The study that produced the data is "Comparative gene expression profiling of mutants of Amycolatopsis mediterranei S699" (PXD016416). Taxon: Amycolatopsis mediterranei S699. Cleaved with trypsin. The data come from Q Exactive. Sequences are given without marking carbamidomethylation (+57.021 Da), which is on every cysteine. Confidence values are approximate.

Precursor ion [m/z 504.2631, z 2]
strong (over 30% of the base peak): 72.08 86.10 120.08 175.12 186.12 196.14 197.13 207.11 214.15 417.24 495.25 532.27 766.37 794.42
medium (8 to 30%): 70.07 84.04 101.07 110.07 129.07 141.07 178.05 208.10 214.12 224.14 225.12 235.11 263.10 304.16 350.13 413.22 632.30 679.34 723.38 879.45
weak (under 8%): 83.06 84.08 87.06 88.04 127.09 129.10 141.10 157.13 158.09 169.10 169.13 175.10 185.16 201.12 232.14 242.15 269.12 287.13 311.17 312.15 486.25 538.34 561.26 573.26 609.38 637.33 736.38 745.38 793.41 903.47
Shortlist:
- QLSFDIER, confident, 99%
Modified residues: none
Molecular formula: C44H70N12O15
Mass error: +3.3 ppm
Share of listed intensity explained: 62%
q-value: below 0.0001
Source protein: DUF305 domain-containing protein (RAM_40060, A0A9R0UCX0)
Location: 92-99
Precursor neutral mass: 1006.512 Da
Marked peaks: 84.04 [imm(E-H2O)]; 86.10 [imm(L/I)]; 88.04 [imm(D)]; 101.07 [a1]; 120.08 [imm(F)]; 158.09 [y1-NH3]; 175.12 [y1]; 201.12 [internal-LS]; 207.11 [internal-SF-CO]; 214.15 [a2]; 224.14 [b2-H2O]; 225.12 [b2-NH3]; 235.11 [internal-SF]; 242.15 [b2]; 263.10 [internal-FD]; 287.13 [y2-NH3]; 304.16 [y2]; 311.17 [b3-H2O]; 312.15 [b3-NH3]; 350.13 [internal-SFD]; 417.24 [y3]; 495.25 [prec-H2O++]; 532.27 [y4]; 679.34 [y5]; 766.37 [y6]; 879.45 [y7]